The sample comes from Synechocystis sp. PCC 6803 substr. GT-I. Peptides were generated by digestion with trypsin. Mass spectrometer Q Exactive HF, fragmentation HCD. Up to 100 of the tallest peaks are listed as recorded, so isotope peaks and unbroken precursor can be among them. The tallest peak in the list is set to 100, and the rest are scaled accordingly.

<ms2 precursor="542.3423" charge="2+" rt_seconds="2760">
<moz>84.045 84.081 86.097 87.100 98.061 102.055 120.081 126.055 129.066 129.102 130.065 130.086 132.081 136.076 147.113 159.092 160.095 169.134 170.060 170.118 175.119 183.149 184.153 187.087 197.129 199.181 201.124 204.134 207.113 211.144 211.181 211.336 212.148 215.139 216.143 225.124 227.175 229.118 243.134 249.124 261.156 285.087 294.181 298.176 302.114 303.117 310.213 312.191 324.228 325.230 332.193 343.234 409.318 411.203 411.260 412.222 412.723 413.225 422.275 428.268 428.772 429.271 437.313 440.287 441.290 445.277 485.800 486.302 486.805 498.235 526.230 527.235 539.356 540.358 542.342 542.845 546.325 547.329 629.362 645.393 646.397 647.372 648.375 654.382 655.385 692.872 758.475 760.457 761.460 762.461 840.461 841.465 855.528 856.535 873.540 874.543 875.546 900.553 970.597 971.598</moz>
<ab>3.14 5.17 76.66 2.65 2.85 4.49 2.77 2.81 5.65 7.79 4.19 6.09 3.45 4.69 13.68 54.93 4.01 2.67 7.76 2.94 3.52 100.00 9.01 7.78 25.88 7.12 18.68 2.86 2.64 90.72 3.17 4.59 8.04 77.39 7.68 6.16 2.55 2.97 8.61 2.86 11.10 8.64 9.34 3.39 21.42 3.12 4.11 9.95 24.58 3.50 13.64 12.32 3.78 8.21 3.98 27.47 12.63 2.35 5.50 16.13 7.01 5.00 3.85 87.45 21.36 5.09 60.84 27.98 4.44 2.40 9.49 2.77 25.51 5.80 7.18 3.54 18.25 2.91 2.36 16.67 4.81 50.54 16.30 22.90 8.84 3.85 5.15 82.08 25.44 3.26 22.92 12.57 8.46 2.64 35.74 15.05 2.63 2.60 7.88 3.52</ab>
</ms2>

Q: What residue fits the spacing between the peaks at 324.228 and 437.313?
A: The match is leucine or isoleucine (L/I): gap 113.085, residue mass 113.084.

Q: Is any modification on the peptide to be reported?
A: No, there is none to report.

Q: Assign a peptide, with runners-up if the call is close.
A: LPIITTIAGGK
Match probability: 0.99
Runners-up: nothing close

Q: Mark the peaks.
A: y1 (147.113), y2 (204.134), y3 (261.156), y4 (332.193), y5 (445.277), y6 (546.325), y7 (647.372), y8 (760.457), y9 (873.540), y10 (970.597), y10++ (485.800), b2 (211.144), b3 (324.228), b4 (437.313), y1-H2O (129.102), y1-NH3 (130.086), y7-H2O (629.362), y9-H2O (855.528), y9-H2O++ (428.268), a2 (183.149), a4 (409.318), prec++ (542.342), int. AG (129.066), int. IT-H2O (197.129), int. II-CO (199.181), int. IT (215.139), int. II (227.175), int. IITT (429.271), imm. K-NH3 (84.081), imm. L/I (86.097), imm. L/I 13C (87.100), a2 13C (184.153), b2 13C (212.148), int. IT 13C (216.143), b3 13C (325.230), y9-H2O++ 13C (428.772), y10++ 13C (486.302), y10++ 13C2 (486.805), prec++ 13C (542.845), y6 13C (547.329), y7 13C (648.375), y8 13C (761.460), y8 13C2 (762.461), y9-H2O 13C (856.535), y9 13C (874.543), y9 13C2 (875.546), y10 13C (971.598)
Further peaks fit a co-eluting peptide: EIWDVPPVK/2 at m/z 541.80, with b2 (243.134), y3 (343.234), y4 (440.287), y5 (539.356), y6 (654.382), y7 (840.461)